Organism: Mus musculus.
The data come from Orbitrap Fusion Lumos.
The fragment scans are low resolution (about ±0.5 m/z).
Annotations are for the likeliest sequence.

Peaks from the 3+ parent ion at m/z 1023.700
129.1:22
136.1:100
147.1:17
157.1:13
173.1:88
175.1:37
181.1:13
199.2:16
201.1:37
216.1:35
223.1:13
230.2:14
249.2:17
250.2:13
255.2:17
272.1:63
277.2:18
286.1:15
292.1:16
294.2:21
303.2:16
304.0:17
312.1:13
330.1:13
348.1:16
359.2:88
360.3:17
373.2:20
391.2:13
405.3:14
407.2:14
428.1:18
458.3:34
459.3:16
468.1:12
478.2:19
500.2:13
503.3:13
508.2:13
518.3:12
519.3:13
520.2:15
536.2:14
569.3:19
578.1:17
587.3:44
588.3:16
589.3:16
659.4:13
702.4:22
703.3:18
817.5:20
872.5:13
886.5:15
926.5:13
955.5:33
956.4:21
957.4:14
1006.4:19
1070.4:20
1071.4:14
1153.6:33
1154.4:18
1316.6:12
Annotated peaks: none
Peptide matches: no reliable match